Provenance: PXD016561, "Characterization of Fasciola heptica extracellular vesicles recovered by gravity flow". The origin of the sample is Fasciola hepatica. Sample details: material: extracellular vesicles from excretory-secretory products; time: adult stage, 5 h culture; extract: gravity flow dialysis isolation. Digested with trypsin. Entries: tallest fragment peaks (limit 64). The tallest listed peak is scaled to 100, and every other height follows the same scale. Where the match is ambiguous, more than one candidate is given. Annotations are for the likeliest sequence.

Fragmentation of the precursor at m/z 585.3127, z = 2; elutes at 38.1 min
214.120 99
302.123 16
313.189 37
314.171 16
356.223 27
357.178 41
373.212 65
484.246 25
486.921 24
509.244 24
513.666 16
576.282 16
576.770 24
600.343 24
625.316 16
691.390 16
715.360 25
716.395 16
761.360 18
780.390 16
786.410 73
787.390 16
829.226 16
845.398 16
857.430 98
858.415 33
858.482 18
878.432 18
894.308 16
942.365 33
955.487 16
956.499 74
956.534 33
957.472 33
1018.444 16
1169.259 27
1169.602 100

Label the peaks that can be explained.
373.21 y3; 600.34 y5; 715.36 y6; 786.41 y7; 857.43 y8; 956.50 y9; 214.12 b2; 313.19 b3; 484.25 y4-NH3; 780.39 b8-NH3; 357.18 internal VAAD

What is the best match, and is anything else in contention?
  VNVAADVQPEK (99%)